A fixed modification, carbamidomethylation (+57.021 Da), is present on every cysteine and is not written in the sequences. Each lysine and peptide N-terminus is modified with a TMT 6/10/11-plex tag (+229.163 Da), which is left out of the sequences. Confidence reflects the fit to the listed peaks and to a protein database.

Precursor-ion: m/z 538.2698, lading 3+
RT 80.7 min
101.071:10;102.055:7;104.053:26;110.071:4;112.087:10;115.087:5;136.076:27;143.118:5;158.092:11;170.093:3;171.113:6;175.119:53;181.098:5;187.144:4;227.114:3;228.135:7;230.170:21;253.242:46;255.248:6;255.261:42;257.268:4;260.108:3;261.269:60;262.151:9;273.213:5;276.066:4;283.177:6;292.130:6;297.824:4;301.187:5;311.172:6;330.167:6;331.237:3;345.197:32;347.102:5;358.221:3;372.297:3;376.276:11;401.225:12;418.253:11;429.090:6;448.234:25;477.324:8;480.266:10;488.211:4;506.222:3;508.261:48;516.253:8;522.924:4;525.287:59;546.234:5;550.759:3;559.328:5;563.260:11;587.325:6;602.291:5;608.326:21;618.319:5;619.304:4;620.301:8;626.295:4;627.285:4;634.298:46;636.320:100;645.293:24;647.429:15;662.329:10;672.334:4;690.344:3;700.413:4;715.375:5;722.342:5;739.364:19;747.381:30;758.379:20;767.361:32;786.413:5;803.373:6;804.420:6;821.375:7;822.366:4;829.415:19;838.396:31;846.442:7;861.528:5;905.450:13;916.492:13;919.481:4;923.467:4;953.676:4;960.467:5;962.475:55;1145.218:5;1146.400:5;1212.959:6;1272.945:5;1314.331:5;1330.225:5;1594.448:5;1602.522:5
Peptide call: DYQMALEDSRR
Reliability: firm
Modified residues: only the fixed ones
Formula: C64[13C]4H110N19[15N]O23S
Mass error: -0.1 ppm
Matched intensity: 45%
Bonds covered: 7 of 10
Protein's organism: Mytilus galloprovincialis
Observed mass: 1611.788 Da
Order not fixed by the main ion series: L6-D8, S9-R10
Interpreted peaks:
* 175.12 = y1
* 418.25 = y3
* 846.44 = y7
* 345.20 = b1
* 508.26 = b2
* 636.32 = b3
* 767.36 = b4
* 838.40 = b5
* 158.09 = y1-NH3
* 401.23 = y3-NH3
* 516.25 = y4-NH3
* 645.29 = y5-NH3
* 758.38 = y6-NH3
* 829.42 = y7-NH3
* 626.30 = y10-NH3^2
* 821.38 = b5-NH3
* 480.27 = a2
* 608.33 = a3
* 739.36 = a4
* 260.11 = int. QM
* 292.13 = int. YQ
* 488.21 = int. EDSR
* 101.07 = imm(Q)
* 102.06 = imm(E)
* 104.05 = imm(M)
* 112.09 = imm(R-NH3)
* 136.08 = imm(Y)
* 230.17 = cleaved tag

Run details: This one is from Mytilus galloprovincialis. Conditions of this sample: run type: fraction series; material: gills; mixed conditions: control, solvent control (acetone) and TDCPP 10 µg/L at 7 and 28 days; extract: high pH reversed-phase peptide fraction; fraction: fraction 2. Protein cleavage by trypsin. Instrument = LTQ Orbitrap Elite.